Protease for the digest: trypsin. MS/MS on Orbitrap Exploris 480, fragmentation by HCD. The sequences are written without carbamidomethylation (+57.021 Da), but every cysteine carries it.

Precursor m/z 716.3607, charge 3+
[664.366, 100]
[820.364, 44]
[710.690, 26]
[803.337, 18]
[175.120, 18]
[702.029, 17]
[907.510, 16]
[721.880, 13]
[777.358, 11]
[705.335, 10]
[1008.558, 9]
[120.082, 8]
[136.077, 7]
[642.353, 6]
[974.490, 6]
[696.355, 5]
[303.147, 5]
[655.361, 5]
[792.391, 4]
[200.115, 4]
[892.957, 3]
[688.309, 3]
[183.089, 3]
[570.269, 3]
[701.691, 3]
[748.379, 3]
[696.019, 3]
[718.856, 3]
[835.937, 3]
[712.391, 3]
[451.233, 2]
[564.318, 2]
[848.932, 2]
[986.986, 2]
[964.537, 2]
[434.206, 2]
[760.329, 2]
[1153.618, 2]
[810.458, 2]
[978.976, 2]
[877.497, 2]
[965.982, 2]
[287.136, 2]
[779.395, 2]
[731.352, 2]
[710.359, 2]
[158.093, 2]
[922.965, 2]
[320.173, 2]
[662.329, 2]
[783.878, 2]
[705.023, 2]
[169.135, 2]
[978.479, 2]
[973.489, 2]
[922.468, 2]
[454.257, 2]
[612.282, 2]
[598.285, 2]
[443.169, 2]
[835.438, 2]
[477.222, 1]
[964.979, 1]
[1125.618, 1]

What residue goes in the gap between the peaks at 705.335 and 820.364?
The observed gap, 115.029, agrees with the residue mass of aspartate (D), 115.027.

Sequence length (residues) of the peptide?
16 amino acid residues.

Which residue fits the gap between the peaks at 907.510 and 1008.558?
Spacing 101.048 -> threonine (T), residue mass 101.048.

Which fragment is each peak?
120.082 is imm(F) | 136.077 is imm(Y) | 158.093 is y1-NH3 | 175.120 is y1 | 200.115 is b1 | 287.136 is y2-NH3 | 320.173 is int(YR) | 434.206 is y3-NH3 | 451.233 is y3 | 454.257 is y7 2+ | 477.222 is b3 | 564.318 is y4 | 570.269 is b8 2+ | 612.282 is b9-NH3 2+ | 655.361 is y10-H2O 2+ | 664.366 is y10 2+ | 688.309 is b5-NH3 | 705.335 is b5 | 710.359 is parent-H2O 3+ | 710.690 is parent-NH3 3+ | 718.856 is b11 2+ | 721.880 is y11 2+ | 779.395 is y12 2+ | 783.878 is b12-NH3 2+ | 792.391 is b12 2+ | 803.337 is b6-NH3 | 810.458 is y6 | 820.364 is b6 | 835.937 is y13 2+ | 848.932 is b13 2+ | 892.957 is y14 2+ | 907.510 is y7 | 922.468 is b14 2+ | 922.965 is b14 2+ M+1 | 965.982 is y15-NH3 2+ | 974.490 is y15 2+ | 978.479 is b15-NH3 2+ | 978.976 is b15-NH3 2+ M+1 | 986.986 is b15 2+ | 1008.558 is y8

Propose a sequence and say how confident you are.
(+43.01)-RYNLDDYRTPVFIFER (0.85)

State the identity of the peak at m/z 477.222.
Ion b3 is the peak at m/z 477.222: the first 3 residues (RYN), charge 1+.